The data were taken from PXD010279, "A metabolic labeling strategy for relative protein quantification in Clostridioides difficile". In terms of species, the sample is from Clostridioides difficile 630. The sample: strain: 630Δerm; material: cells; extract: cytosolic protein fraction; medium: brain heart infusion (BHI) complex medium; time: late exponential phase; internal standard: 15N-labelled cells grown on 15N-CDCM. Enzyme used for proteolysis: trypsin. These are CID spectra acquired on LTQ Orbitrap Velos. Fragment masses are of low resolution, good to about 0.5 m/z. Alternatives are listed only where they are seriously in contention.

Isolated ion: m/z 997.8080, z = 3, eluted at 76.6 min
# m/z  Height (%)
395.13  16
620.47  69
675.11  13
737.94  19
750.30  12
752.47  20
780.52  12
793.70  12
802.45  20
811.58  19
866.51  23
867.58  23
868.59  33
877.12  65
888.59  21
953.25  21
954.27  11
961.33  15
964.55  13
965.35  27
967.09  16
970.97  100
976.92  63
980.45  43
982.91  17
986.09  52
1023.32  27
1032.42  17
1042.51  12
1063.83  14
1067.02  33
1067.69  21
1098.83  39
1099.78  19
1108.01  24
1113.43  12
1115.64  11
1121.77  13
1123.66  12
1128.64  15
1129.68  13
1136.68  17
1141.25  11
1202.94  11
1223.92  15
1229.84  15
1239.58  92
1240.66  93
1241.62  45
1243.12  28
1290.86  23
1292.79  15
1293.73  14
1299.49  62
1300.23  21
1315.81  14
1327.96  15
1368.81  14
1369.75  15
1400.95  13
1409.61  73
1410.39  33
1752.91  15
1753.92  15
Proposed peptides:
1. TLDIGGDKELSYLSMEPEM(+15.99)NPFLGYR 0.99
Mods: oxidation on M19
Monoisotopic mass: 2990.4042 Da
Share of listed intensity explained: 36%
Cleavages seen: 12 of 25
Protein: Phosphoenolpyruvate-protein phosphotransferase (ptsI, Q183J1)
Residues: 332-357
Taxon: Clostridioides difficile
Measured neutral mass: 2990.402 Da
Interpreted peaks:
y10: 1239.58
b25^2+: 1409.61
y10^2+: 620.47
b16^2+: 877.12
b23^2+: 1299.49
y7: 866.51
y6: 752.47
b14-H2O^2+: 737.94
y17^2+: 1032.42
y3: 395.13
b24^2+: 1327.96
y11 M+1: 1369.75
b16 M+1: 1753.92
b12: 1292.79
b16: 1752.91
b19^2+: 1063.83
b12 M+1: 1293.73
y11: 1368.81
y12^2+: 750.30
b10: 1042.51
y13^2+: 793.70